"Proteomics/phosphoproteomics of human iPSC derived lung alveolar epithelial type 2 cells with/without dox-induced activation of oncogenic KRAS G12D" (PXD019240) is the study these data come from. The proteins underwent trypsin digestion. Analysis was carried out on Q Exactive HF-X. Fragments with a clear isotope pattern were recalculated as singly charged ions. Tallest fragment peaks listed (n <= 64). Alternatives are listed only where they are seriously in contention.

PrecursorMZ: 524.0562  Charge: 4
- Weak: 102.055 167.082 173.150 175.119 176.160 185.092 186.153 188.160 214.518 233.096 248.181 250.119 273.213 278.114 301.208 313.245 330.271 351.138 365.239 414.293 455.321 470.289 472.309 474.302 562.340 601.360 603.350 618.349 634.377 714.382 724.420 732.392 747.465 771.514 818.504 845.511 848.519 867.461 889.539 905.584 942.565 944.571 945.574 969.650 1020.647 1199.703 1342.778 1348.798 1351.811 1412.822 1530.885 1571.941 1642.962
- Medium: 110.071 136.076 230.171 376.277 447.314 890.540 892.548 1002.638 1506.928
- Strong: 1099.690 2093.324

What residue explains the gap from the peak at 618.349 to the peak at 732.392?
A difference of 114.043 is observed; it matches asparagine (N), residue mass 114.043.

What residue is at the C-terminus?
Lysine [K].

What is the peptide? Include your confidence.
1. EMK[TMT6plex]NYVPPK[TMT6plex]GDK[TMT6plex]: 99%

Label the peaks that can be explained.
1099.690 [y6], 230.171 [cleaved tag], 1002.638 [y5], 376.277 [y1], 136.076 [Imm-Y], 714.382 [b4-H2O], 732.392 [b4], 618.349 [b3], 724.420 [internal-PPK[TMT6plex]GD], 905.584 [y4], 102.055 [a1], 603.350 [internal-MK[TMT6plex]N], 233.096 [a2]

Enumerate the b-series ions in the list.
b3 and b4.

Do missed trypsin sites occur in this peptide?
Total missed: 2 (after K3 and K9).